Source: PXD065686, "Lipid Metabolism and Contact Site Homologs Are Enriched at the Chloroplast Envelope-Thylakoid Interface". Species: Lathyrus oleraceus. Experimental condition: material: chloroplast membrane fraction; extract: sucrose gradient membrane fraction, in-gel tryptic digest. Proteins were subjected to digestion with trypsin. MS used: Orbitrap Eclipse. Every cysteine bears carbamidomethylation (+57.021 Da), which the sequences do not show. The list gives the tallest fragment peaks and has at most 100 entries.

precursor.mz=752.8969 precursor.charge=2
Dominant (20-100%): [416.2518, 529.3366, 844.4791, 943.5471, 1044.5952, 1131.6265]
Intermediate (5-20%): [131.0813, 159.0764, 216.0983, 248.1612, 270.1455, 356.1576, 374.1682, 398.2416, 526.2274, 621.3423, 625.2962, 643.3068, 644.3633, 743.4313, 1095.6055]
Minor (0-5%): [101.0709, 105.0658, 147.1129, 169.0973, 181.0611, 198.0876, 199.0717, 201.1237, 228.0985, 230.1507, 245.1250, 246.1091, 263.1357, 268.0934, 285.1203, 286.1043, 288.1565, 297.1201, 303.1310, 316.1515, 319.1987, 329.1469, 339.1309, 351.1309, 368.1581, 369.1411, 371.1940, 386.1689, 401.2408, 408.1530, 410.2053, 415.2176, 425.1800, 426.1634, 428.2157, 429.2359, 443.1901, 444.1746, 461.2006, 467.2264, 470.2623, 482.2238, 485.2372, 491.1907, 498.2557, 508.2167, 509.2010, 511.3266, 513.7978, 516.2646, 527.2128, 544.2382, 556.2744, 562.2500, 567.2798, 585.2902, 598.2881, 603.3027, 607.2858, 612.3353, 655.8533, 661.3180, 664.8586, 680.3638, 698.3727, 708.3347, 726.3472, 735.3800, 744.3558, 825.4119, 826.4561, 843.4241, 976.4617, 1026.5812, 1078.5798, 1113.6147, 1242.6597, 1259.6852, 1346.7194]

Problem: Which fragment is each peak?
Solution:
mz,ion
416.2518,y4
844.4791,y8
1131.6265,y11
943.5471,y9
1044.5952,y10
529.3366,y5
644.3633,y6
216.0983,int SQ
743.4313,y7
131.0813,a2
159.0764,b2
356.1576,b4-H2O
248.1612,y2
270.1455,int PAT
643.3068,b7-H2O
621.3423,y12-H2O++
398.2416,y4-H2O
374.1682,b4
461.2006,b5
246.1091,b3
544.2382,b6-H2O
228.0985,b3-H2O
198.0876,int SQ-H2O
316.1515,int TVD
303.1310,int SQS
443.1901,b5-H2O
319.1987,y3
1113.6147,y11-H2O
664.8586,y13-H2O++
285.1203,int SQS-H2O
1259.6852,y12
661.3180,b7
562.2500,b6
230.1507,y2-H2O
511.3266,y5-H2O
1346.7194,y13
744.3558,b8-H2O
415.2176,int VTVD
429.2359,int TVDI
147.1129,y1
201.1237,int TV
1242.6597,y12-NH3
401.2408,int TVTV
1026.5812,y10-H2O
169.0973,int PA
101.0709,immonium Q
843.4241,b9-H2O
288.1565,int STV
513.7978,y10-H2O++
444.1746,b5-NH3
976.4617,b10

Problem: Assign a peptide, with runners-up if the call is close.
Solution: SASQSTVTVDIPATK
Assignment confidence: confident
Competing matches: -

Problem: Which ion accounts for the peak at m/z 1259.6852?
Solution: Peak at m/z 1259.6852, assigned y12: the last 12 residues (QSTVTVDIPATK), charge 1+.

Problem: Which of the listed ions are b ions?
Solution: b2, b3, b4, b5, b6, b7 and b10.